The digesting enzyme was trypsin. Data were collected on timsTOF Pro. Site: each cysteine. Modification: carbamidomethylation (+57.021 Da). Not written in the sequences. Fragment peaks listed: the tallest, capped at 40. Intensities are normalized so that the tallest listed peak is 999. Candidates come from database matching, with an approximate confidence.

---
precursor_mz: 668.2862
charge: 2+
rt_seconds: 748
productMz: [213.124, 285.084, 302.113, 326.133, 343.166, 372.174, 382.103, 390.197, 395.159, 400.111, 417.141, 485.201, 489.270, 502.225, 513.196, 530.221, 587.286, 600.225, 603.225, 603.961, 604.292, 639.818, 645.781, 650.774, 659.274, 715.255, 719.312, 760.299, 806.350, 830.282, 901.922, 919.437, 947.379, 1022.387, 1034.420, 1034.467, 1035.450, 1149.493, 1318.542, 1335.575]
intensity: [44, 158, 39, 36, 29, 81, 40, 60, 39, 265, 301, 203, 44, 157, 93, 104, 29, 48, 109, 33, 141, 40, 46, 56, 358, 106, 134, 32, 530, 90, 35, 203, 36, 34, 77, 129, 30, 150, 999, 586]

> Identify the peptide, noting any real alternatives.
WDDISDDVQDK, probability 99%

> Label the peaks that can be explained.
b2 (302.11) | y3 (390.20) | y7-NH3++ (395.16) | b3 (417.14) | y4 (489.27) | a4 (502.23) | b4 (530.22) | y5 (604.29) | precursor-H2O++ (659.27) | y6 (719.31) | y7 (806.35) | y8 (919.44) | y9 (1034.47) | y10 (1149.49) | precursor (1335.58)

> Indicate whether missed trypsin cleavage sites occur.
Missed sites: 0.

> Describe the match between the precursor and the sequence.
Compared with the calculated m/z (668.2886), the error amounts to -3.6 ppm.

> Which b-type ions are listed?
b2, b3 and b4.